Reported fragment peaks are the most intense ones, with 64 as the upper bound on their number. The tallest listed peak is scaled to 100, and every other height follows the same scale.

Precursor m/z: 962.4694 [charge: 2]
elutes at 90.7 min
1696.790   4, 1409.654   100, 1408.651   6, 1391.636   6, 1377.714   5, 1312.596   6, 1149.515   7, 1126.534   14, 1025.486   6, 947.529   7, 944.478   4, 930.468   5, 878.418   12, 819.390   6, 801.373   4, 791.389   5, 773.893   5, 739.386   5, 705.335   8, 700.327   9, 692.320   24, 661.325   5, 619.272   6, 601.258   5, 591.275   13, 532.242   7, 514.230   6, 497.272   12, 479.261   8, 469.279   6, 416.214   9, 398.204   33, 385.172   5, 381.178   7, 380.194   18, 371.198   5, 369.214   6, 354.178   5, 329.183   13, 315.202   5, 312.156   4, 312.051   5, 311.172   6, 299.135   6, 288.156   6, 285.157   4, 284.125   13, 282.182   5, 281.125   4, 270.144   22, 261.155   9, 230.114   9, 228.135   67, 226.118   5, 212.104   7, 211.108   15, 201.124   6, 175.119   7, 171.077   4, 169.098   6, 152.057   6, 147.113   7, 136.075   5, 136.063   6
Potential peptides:
  VQTSVPAN(+0.98)TFSVTGSADNK [0.98]
Modified residues: deamidation on N8; Elemental formula: C81H130N22O32; Explained intensity: 70%; Source protein: Transcription factor BTF3 homolog (icd-1, Q18885); Location: 81-99; Neutral mass: 1922.924 Da
Labelled peaks: 147.113 y(1), 169.098 int PA, 201.124 int VT, 211.108 b(2)-NH3, 212.104 int QT-H2O, 228.135 b(2), 230.114 int QT, 261.155 y(2), 270.144 int TSV-H2O, 284.125 int PAN(+0.98), 288.156 int TSV, 311.172 b(3)-H2O, 312.156 b(3)-NH3, 329.183 b(3), 385.172 int PAN(+0.98)T, 398.204 b(4)-H2O, 416.214 b(4), 497.272 b(5)-H2O, 532.242 int PAN(+0.98)TF, 591.275 y(6), 619.272 int PAN(+0.98)TFS, 692.320 y(7), 705.335 y(14)++, 791.389 y(8), 878.418 y(9), 1025.486 y(10), 1126.534 y(11), 1312.596 y(13), 1391.636 y(14)-H2O, 1409.654 y(14), 1696.790 y(17)

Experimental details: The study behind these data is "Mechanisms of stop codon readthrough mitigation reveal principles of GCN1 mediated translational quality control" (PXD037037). The study covers Caenorhabditis elegans and Homo sapiens. For digestion, trypsin was used. Instrument = Q Exactive HF; fragmentation = HCD.